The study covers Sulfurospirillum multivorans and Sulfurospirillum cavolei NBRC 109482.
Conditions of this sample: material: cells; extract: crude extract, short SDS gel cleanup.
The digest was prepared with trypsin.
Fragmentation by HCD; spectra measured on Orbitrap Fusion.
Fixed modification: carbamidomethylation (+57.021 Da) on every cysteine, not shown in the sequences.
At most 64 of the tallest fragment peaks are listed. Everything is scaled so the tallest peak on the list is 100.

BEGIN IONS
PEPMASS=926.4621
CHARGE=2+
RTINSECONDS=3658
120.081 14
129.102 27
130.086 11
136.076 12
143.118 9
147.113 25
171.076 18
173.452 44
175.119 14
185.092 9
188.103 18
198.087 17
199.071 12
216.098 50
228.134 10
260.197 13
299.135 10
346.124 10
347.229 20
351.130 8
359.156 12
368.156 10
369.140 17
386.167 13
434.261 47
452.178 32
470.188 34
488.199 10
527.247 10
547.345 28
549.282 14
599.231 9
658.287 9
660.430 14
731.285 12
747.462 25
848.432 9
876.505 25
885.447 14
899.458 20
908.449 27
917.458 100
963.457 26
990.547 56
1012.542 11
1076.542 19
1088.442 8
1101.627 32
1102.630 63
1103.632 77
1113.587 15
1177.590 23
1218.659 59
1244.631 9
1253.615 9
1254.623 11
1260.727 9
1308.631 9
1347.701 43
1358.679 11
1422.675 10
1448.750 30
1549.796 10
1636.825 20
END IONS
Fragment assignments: {"y1": 147.11, "y2": 260.20, "y3": 347.23, "y4": 434.26, "y5": 547.35, "y6": 660.43, "y7": 747.46, "y8": 876.51, "y9": 990.55, "y10": 1103.63, "y11": 1218.66, "y12": 1347.70, "y13": 1448.75, "y14": 1549.80, "y15": 1636.83, "b2": 216.10, "y1-H2O": 129.10, "y1-NH3": 130.09, "b2-H2O": 198.09, "b2-NH3": 199.07, "b4-H2O": 386.17, "b5-NH3": 488.20, "b7-H2O": 731.29, "b10-NH3": 1088.44, "a2": 188.10, "prec-H2O^2": 917.46, "int. LN": 228.13, "int. TED": 346.12}
Possible identities: {"QSSTTEDLNESLLSSLK": "99%"}
Modifications: none
Molecular formula: C76H130N20O33
Calculated monoisotopic mass: 1850.9109 Da
Matched intensity: 57%
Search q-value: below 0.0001
Protein match: Uncharacterized protein (SMUL_1031, A0AA86E1Z0)
Position in protein: 276-292
Organism: Sulfurospirillum multivorans
Precursor neutral mass: 1850.910 Da